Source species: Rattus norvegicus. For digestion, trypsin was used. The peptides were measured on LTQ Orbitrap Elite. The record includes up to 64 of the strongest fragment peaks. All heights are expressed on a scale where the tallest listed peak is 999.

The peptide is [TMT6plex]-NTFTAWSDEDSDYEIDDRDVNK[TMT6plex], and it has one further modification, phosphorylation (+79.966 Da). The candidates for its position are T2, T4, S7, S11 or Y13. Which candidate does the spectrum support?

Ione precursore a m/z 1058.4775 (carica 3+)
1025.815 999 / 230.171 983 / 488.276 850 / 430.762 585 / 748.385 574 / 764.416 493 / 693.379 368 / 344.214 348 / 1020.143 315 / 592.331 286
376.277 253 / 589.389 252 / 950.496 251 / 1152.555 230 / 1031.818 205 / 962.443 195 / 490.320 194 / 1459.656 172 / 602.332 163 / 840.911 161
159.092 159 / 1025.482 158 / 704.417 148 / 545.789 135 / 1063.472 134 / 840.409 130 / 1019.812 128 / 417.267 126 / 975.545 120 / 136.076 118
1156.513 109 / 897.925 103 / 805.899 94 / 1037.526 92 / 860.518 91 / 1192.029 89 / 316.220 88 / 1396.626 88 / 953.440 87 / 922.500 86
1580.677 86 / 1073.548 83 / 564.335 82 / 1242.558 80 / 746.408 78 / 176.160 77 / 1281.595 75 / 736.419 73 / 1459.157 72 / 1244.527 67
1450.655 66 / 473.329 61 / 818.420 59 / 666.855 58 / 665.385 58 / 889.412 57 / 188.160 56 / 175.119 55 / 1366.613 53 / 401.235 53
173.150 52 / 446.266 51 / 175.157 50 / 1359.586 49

Placement on S11 fits y(10)²⁺ at 748.385 and y(11)²⁺ at 805.899; placement on Y13 does not. The ion evidence from b(7) at 1037.526, b(8) at 1152.555 and b(10) at 1396.626 matches a modified S11 and not a modification on S7. Agreement with b(4) at 693.379, b(5) at 764.416 and b(6) at 950.496 is found for S11 but not for T4. It is on S11, making the peptide [TMT6plex]-NTFTAWSDEDS[Phospho]DYEIDDRDVNK[TMT6plex].

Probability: 99%
Peaks accounted for: 136.076 [Imm-Y], 159.092 [Imm-W], 230.171 [cleaved tag], 316.220 [a(1)], 344.214 [b(1)], 376.277 [y(1)], 417.267 [a(2)], 430.762 [y(5)²⁺], 488.276 [y(6)²⁺], 490.320 [y(2)], 545.789 [y(7)²⁺], 564.335 [a(3)], 589.389 [y(3)], 592.331 [b(3)], 602.332 [y(8)²⁺], 665.385 [a(4)], 666.855 [y(9)²⁺], 693.379 [b(4)], 704.417 [y(4)], 736.419 [a(5)], 746.408 [b(5)-H2O], 748.385 [y(10)²⁺], 764.416 [b(5)], 805.899 [y(11)²⁺], 840.409 [y(12)-H3PO4²⁺], 840.911 [y(12)-H3PO4²⁺ isotope], 860.518 [y(5)], 897.925 [y(13)-H3PO4²⁺], 922.500 [a(6)], 950.496 [b(6)], 962.443 [y(14)-H3PO4²⁺], 975.545 [y(6)], 1025.815 [parent-H3PO4³⁺], 1037.526 [b(7)], 1063.472 [y(16)-H3PO4²⁺], 1073.548 [y(7)-NH3], 1152.555 [b(8)], 1156.513 [y(17)-H3PO4²⁺], 1192.029 [y(18)-H3PO4²⁺], 1242.558 [y(19)-H3PO4²⁺], 1281.595 [b(9)], 1366.613 [y(21)-H3PO4²⁺], 1396.626 [b(10)], 1580.677 [b(12)-H3PO4]